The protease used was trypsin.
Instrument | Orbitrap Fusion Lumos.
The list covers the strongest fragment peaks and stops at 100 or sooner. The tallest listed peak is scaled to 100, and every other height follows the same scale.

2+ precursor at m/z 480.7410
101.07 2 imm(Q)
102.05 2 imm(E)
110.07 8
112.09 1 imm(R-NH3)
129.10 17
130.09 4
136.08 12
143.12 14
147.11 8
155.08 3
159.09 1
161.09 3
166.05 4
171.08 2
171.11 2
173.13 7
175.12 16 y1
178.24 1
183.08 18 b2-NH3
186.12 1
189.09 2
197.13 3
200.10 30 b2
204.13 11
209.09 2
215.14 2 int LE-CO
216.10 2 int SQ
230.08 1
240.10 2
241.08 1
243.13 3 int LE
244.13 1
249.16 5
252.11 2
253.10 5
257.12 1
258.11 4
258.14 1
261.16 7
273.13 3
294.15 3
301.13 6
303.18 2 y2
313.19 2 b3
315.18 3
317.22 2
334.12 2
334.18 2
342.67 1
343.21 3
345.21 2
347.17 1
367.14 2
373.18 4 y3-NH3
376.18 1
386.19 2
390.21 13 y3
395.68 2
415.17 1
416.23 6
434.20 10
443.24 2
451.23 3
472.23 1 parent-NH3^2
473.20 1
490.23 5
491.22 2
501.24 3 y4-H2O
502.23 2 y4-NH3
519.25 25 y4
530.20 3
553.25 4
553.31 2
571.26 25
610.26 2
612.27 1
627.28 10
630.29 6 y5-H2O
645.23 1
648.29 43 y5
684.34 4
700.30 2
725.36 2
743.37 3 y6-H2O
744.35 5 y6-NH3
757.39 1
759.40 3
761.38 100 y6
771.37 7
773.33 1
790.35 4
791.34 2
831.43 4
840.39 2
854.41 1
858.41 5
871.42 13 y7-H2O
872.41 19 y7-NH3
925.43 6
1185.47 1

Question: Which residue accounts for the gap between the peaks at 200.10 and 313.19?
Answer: Between the peaks lies a gap of 113.09, matching leucine or isoleucine (L/I), for which the residue mass is 113.08.

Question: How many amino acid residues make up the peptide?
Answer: It has 8 residues.

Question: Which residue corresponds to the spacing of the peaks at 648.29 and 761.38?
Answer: The match is leucine or isoleucine (L/I): gap 113.09, residue mass 113.08.

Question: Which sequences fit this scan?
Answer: AQLEESQR (almost certain, 99%)

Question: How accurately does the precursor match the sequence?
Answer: Compared with the calculated m/z (480.7409), the error amounts to +0.2 ppm.

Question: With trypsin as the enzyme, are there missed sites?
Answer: It has none.